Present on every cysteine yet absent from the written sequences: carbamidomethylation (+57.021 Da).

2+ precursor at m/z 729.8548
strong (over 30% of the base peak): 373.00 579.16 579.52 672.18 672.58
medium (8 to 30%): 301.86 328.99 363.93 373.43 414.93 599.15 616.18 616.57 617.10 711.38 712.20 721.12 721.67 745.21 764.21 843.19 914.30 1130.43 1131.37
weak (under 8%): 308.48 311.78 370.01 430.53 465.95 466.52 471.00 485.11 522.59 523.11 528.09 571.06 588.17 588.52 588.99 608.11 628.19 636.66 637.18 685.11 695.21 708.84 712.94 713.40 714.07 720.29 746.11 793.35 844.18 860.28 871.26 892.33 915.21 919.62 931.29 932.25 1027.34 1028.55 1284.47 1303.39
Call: DADLLADEMRPGR
Conf.: confident, 99%
Mods: none; Theoretical neutral mass: 1457.6933 Da; Share of listed intensity explained: 56%; Bonds covered: 11 of 12; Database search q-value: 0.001
Assignments: 579.16 (y10++); 672.18 (y12++); 373.00 (y6++); 745.21 (y6+); 616.18 (y5+); 1130.43 (b10+); 328.99 (y3+); 914.30 (y8-NH3+); 1131.37 (b10+ iso1); 721.67 (parent-NH3++); 599.15 (b6+); 301.86 (b3+); 414.93 (b4+); 843.19 (b8+); 522.59 (y9++); 1027.34 (y9-NH3+); 915.21 (y8-NH3+ iso1); 931.29 (y8+); 636.66 (y11++); 528.09 (b5+); 844.18 (b8+ iso1); 430.53 (y7++); 746.11 (y6+ iso1); 860.28 (y7+); 485.11 (y4+); 932.25 (y8+ iso1); 1284.47 (b12+)

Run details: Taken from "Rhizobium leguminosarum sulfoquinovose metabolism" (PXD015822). Organism of origin: Rhizobium cf. leguminosarum. Sample details: material: whole cell lysate; treatment: sulfoquinovose. Peptides were generated by digestion with trypsin. Run on LTQ Orbitrap Elite, fragmented with CID. Fragment tolerance: 0.5 m/z.